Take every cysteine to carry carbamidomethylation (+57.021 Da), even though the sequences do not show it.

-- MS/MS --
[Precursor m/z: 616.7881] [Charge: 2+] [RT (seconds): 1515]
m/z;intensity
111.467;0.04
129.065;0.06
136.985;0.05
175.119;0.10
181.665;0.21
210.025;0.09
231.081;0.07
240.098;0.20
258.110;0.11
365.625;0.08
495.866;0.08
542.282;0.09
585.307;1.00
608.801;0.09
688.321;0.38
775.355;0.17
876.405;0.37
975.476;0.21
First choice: EQVTSPQCQR (99%)
Error: +0.1 ppm | Bond coverage: 5 of 9 | Protein: Probable arabinosyltransferase B (embB, P9WNL7) | Order not shown by the fragments: E1-Q2, P6-Q9
Fragment matches:
  175.119 y1
  688.321 y5
  775.355 y6
  876.405 y7
  975.476 y8
  258.110 b2
  240.098 b2-18

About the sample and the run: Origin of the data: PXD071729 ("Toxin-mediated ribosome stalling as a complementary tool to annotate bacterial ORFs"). Origin (species): Mycobacterium tuberculosis H37Rv. Proteolytic enzyme: trypsin. Spectra from Orbitrap Eclipse.